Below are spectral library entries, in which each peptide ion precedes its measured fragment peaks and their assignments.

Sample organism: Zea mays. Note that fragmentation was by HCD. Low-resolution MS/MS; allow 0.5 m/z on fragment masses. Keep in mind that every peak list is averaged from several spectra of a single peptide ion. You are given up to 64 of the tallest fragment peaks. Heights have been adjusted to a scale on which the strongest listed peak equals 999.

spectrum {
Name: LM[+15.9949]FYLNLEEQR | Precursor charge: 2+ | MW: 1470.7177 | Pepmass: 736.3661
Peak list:
129.58 : 95
136.00 : 197
147.19 : 91
159.12 : 151
169.21 : 198
175.19 : 166 = y(1)
180.18 : 999
181.20 : 126
183.18 : 92
185.18 : 88
187.20 : 80
197.17 : 161
201.21 : 124
203.16 : 71
228.21 : 104
229.19 : 144
244.13 : 115
246.17 : 89
251.23 : 184
261.17 : 322 = b(2)
262.10 : 71
267.24 : 79
283.23 : 73
295.19 : 73
298.19 : 94
303.26 : 158 = y(2)
311.27 : 94
315.25 : 74
316.22 : 102
341.30 : 92
394.23 : 139
408.27 : 181 = b(3)
409.28 : 72
432.32 : 114 = y(3)
458.24 : 89
543.34 : 74
561.37 : 155 = y(4)
575.53 : 73
614.50 : 197
615.49 : 80
674.49 : 136 = y(5)
675.52 : 77 = y(5) iso1
704.71 : 73
743.51 : 77
788.50 : 378 = y(6)
789.50 : 196 = y(6) iso1
856.52 : 85
874.58 : 153
875.61 : 98
901.60 : 425 = y(7)
902.63 : 230 = y(7) iso1
924.84 : 98
947.63 : 153
948.60 : 74
989.95 : 78
990.71 : 132
1046.85 : 84
1064.63 : 350 = y(8)
1065.64 : 222 = y(8) iso1
1193.62 : 105 = y(9)-H2O
1194.64 : 103
1211.68 : 625 = y(9)
1212.66 : 570 = y(9) iso1
1213.65 : 155
}
Reliability: 99%

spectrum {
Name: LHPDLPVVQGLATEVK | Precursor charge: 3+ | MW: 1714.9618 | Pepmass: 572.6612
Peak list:
120.19 : 274
129.09 : 400 = y(1)-H2O
130.19 : 331
136.08 : 649
143.11 : 391
147.14 : 403 = y(1)
157.02 : 144
159.06 : 342
169.12 : 161
170.05 : 241
171.12 : 169
173.12 : 217
175.12 : 200
185.06 : 248
187.17 : 223
201.05 : 327
213.10 : 272
223.17 : 175 = a(2)
228.22 : 236 = y(2)-H2O
229.22 : 151
234.16 : 189
246.16 : 276 = y(2)
249.16 : 255
251.08 : 454 = b(2)
337.22 : 430 = b(6)^2
400.31 : 280
401.33 : 151
414.36 : 325
423.33 : 150 = y(8)^2
436.35 : 154 = b(8)^2
454.38 : 163
463.28 : 164 = b(4)
476.31 : 304 = y(4)
494.38 : 223
522.38 : 268 = y(10)^2
547.43 : 420 = y(5)
548.51 : 305
565.30 : 145
566.17 : 157
576.40 : 984 = b(5)
577.47 : 249 = b(5) iso1
588.42 : 159
611.62 : 182
624.28 : 154
660.44 : 195 = y(6)
673.50 : 151 = b(6)
703.47 : 202
717.48 : 972 = y(7)
718.48 : 298 = y(7) iso1
727.73 : 201
731.70 : 194
744.53 : 166 = a(7)
747.11 : 175
761.58 : 148
772.55 : 999 = b(7)
773.49 : 350 = b(7) iso1
828.56 : 506
845.55 : 367 = y(8)
846.53 : 172 = y(8) iso1
871.58 : 202 = b(8)
872.57 : 146 = b(8) iso1
905.47 : 153
944.58 : 353 = y(9)
957.55 : 161
}
Reliability: 99%